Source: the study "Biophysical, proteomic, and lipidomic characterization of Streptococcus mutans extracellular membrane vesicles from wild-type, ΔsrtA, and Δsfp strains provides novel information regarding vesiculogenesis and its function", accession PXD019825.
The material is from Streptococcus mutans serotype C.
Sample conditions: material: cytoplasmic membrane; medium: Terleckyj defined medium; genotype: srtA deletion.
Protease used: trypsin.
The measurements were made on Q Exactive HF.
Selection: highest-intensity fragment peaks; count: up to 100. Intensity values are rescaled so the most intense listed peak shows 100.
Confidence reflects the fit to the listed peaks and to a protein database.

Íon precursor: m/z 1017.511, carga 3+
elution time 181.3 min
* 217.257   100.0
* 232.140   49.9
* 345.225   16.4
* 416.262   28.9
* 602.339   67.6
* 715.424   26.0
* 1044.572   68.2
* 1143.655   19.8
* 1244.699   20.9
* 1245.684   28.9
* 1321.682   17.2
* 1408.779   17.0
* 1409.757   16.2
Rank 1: NTDNSLTLILENGEEYTVDTLIWAIGR
Match probability: 90%
Other contenders: none
Modified residues: none; Calculated mass: 3049.5244 Da; Stretches of unproven order: N1-Y16, V18-L21, G26-R27
Assigned peaks: {"y2": 232.140, "y3": 345.225, "y4": 416.262, "y5": 602.339, "y6": 715.424, "y10": 1143.655, "y11": 1244.699}